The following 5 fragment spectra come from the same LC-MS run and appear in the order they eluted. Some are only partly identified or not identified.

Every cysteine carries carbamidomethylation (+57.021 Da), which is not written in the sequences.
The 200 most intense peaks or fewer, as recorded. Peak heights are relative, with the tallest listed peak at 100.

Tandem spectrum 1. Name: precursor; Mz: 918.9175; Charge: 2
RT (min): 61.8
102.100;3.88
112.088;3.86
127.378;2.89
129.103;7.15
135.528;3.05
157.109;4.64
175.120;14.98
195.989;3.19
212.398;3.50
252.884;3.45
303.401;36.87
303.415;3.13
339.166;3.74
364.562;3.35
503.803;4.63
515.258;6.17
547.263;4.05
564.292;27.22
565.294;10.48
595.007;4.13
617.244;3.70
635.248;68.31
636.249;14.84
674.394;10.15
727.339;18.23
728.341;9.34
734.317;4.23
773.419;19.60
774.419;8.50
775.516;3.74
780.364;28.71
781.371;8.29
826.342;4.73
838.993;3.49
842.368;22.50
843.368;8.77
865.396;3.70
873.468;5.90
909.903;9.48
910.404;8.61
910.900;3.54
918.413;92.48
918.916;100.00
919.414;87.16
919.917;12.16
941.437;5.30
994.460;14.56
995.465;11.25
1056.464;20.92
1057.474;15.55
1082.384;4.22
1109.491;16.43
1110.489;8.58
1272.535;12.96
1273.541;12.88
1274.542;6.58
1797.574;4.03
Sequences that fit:
  RETQPDDVDTDNQFR as its M+1 isotope - very strong
Peak identities:
112.09	immonium R-NH3
157.11	y1-H2O
175.12	y1
515.26	b4
547.26	y4-NH3
564.29	y4
565.29	y4+i
727.34	b6
728.34	b6+i
780.36	y6
781.37	y6+i
842.37	b7
843.37	b7+i
909.90	precursor-NH3(2+)
910.40	precursor-NH3(2+)+i
910.90	precursor-NH3(2+)+2i
918.41	precursor(2+)
918.92	precursor(2+)+i
919.41	precursor(2+)+2i
919.92	precursor(2+)+3i
941.44	b8
994.46	y8
995.47	y8+i
1056.46	b9
1057.47	b9+i
1109.49	y9
1110.49	y9+i
1272.54	b11
1273.54	b11+i
1274.54	b11+2i

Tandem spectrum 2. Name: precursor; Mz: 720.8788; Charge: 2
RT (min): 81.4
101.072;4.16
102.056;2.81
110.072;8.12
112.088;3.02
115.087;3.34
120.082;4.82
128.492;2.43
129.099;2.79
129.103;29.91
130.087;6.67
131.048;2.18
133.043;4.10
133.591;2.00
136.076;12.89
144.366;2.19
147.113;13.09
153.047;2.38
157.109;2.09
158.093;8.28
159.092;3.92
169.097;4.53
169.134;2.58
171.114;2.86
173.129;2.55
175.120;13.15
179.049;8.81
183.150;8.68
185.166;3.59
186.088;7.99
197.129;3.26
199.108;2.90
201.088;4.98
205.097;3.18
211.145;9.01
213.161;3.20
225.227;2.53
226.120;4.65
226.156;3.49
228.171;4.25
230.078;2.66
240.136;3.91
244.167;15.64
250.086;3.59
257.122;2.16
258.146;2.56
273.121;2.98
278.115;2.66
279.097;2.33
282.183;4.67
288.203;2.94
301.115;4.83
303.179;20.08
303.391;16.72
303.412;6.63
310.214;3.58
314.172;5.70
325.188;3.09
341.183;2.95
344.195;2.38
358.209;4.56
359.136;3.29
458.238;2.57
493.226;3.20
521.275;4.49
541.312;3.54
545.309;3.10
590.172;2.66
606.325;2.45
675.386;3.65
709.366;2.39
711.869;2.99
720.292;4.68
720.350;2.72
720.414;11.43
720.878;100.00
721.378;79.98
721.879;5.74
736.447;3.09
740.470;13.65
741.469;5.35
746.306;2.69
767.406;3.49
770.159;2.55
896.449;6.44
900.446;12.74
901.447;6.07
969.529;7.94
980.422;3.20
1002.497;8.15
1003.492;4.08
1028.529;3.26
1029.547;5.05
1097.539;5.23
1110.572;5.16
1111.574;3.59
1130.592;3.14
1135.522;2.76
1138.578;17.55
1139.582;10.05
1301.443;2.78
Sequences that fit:
  [Formyl]-TALARPEELEQR - moderate
Peak identities:
101.07	immonium Q
102.06	a1
112.09	immonium R-NH3
157.11	y1-H2O
158.09	y1-NH3
175.12	y1
201.09	b2
303.18	y2
314.17	b3
541.31	b5
545.31	y4
711.87	precursor-H2O(2+)
720.88	precursor(2+)
721.38	precursor(2+)+i
721.88	precursor(2+)+2i
767.41	b7
896.45	b8
900.45	y7
901.45	y7+i
1138.58	b10
1139.58	b10+i

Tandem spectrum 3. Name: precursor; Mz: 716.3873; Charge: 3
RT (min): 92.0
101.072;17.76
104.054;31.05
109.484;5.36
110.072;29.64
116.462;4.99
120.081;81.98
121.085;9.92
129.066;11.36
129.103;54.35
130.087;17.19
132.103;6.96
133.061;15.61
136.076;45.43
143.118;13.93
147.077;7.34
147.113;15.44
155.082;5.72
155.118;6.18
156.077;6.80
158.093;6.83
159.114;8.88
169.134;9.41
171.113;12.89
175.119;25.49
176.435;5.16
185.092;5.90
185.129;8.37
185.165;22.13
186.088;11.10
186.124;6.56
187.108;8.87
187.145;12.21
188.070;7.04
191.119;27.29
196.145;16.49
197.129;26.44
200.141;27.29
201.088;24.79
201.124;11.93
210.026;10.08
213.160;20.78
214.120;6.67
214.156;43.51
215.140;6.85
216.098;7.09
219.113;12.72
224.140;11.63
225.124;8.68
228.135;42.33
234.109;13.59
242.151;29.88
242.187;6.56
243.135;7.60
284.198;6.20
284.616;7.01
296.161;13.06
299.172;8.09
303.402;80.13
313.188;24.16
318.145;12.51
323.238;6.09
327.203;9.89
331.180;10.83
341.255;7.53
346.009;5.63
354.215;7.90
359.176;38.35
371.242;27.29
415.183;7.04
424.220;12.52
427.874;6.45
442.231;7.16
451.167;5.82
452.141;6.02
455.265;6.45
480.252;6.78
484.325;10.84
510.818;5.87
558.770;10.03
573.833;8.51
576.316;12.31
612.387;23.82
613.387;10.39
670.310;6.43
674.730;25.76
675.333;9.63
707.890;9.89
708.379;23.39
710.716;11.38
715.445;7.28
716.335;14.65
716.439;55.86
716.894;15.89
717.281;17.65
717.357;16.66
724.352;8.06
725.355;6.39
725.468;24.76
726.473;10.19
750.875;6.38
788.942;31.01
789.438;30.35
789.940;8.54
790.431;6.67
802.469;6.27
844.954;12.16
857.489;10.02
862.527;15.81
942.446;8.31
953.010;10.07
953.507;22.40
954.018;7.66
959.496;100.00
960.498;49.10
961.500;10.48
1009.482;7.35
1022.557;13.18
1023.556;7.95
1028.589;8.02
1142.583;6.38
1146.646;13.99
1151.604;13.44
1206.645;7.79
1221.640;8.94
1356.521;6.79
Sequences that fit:
  QLAEQPSKLECHLQIPVR as its M+1 isotope - strong
  QLAEQ[Deamidated]PSKLECHLQIPVR - very weak
Peak identities for the first candidate:
101.07	a1
110.07	immonium H
158.09	y1-NH3
175.12	y1
186.12	y3(2+)
214.16	a2
224.14	b2-H2O
225.12	b2-NH3
242.15	b2
296.16	b3-NH3
313.19	b3
354.22	y3-NH3
371.24	y3
424.22	b4-H2O
442.23	b4
484.33	y4
612.39	y5
613.39	y5+i
725.47	y6
726.47	y6+i
788.94	y13(2+)
789.44	y13(2+)+i
789.94	y13(2+)+2i
862.53	y7
953.01	y16(2+)
953.51	y16(2+)+i
1022.56	y8
1023.56	y8+i
1151.60	y9

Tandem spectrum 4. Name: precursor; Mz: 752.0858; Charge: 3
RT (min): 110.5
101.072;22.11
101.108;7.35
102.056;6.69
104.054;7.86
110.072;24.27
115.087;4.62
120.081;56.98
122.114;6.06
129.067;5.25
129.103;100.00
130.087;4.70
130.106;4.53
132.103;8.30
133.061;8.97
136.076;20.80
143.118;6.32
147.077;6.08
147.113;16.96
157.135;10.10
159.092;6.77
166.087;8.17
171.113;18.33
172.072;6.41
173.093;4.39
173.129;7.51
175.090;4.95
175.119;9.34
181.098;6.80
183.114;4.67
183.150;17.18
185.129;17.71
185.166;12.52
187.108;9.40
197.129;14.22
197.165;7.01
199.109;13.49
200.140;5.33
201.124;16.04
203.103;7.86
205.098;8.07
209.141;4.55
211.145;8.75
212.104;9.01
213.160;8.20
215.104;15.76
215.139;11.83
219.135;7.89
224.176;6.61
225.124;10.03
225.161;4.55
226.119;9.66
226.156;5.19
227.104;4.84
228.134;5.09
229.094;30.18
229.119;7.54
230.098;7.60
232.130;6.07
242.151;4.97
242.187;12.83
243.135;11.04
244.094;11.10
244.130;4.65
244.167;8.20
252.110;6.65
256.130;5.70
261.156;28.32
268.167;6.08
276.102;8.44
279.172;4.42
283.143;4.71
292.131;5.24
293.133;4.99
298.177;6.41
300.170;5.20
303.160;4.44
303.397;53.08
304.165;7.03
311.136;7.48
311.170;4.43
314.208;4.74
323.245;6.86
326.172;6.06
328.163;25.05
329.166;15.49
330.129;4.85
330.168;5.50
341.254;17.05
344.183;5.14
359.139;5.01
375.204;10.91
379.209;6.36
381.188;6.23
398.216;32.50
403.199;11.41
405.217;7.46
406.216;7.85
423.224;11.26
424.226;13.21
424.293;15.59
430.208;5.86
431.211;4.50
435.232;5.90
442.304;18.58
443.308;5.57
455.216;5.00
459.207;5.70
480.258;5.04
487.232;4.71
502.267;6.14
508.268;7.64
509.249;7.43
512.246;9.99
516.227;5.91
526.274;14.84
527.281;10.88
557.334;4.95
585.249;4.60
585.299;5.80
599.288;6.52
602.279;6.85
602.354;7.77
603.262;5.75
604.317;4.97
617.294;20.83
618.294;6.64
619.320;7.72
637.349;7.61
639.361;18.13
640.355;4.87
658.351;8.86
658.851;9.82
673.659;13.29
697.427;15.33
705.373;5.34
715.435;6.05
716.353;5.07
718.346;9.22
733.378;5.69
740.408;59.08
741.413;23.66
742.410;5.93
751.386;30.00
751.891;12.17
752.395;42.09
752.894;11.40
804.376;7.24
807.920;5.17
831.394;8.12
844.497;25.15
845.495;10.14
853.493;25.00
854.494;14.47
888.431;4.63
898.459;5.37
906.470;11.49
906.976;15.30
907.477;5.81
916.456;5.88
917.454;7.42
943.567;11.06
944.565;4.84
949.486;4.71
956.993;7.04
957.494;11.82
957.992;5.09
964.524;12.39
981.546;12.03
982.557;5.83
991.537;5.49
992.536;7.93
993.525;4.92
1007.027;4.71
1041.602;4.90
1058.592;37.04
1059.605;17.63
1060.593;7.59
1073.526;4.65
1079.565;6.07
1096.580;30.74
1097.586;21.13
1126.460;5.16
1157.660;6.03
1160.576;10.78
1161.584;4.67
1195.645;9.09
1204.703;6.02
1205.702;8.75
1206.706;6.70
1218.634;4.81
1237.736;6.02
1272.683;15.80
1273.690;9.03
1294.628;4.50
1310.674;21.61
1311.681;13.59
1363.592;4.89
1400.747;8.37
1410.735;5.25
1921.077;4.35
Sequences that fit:
  KLVTPTGFVDVDQLTLQHNK as its M+1 isotope - very strong
Peak identities:
101.07	immonium Q
101.11	a1
110.07	immonium H
120.08	immonium F
129.10	y1-H2O
130.09	y1-NH3
130.11	y1-H2O+i
147.11	y1
224.18	b2-H2O
225.16	b2-NH3
242.19	b2
244.13	y2-NH3
256.13	internal PTG
261.16	y2
298.18	internal VTP
304.17	internal GFV
314.21	internal LVT
323.25	b3-H2O
330.13	internal DVD
341.25	b3
379.21	internal LQH
381.19	y3-NH3
398.22	y3
403.20	internal PTGF
405.22	internal TGFV
424.29	b4-H2O
442.30	b4
443.31	b4+i
480.26	internal TLQH
502.27	internal PTGFV
508.27	y4-H2O
509.25	y4-NH3
526.27	y4
527.28	y4+i
617.29	internal PTGFVD
618.29	internal PTGFVD+i
639.36	y5
697.43	b7
705.37	y12(2+)
740.41	y6
741.41	y6+i
742.41	y6+2i
844.50	b8
845.50	b8+i
853.49	y7
854.49	y7+i
906.47	y16(2+)
906.98	y16(2+)+i
907.48	y16(2+)+2i
943.57	b9
944.57	b9+i
956.99	y17(2+)
957.49	y17(2+)+i
957.99	y17(2+)+2i
964.52	y8-NH3
981.55	y8
982.56	y8+i
1058.59	b10
1059.61	b10+i
1096.58	y9
1097.59	y9+i
1157.66	b11
1195.65	y10
1272.68	b12
1273.69	b12+i
1310.67	y11
1311.68	y11+i
1400.75	b13

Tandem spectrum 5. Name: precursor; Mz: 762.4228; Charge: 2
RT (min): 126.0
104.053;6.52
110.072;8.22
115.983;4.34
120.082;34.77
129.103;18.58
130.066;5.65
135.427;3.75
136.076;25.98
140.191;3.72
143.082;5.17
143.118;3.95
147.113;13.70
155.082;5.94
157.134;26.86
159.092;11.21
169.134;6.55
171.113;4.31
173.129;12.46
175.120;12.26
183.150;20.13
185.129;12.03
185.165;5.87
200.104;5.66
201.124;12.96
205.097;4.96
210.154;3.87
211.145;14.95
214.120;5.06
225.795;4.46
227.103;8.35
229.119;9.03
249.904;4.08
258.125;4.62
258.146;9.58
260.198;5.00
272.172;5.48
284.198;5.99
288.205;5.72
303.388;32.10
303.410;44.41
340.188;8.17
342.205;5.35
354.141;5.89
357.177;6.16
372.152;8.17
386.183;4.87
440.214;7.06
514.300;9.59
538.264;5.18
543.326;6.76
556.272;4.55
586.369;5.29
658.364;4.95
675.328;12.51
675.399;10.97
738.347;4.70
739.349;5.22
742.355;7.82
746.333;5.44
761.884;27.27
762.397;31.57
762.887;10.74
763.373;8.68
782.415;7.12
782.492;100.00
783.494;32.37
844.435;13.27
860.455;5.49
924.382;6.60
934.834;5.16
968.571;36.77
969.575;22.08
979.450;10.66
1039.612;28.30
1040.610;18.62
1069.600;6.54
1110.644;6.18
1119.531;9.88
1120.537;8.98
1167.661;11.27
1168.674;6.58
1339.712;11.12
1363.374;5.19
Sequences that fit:
  ALGDGAAWPVQGLIR - very strong
Peak identities:
157.13	a2
159.09	immonium W
175.12	y1
185.13	b2
200.10	internal GAA
284.20	internal GLI
288.21	y2
357.18	b4
386.18	internal GAAW
538.26	b7-H2O
556.27	b7
586.37	y5
742.36	b8
782.49	y7
783.49	y7+i
968.57	y8
969.58	y8+i
1039.61	y9
1040.61	y9+i
1110.64	y10
1167.66	y11
1168.67	y11+i
1339.71	y13

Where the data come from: Biological source: Drosophila melanogaster. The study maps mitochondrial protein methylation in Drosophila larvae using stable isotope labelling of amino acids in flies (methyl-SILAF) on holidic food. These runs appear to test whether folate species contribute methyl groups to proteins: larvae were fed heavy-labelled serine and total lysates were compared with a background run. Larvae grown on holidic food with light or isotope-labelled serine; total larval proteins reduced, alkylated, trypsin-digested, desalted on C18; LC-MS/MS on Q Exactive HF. The peptides come from proteins digested with trypsin. Fragmentation used: HCD.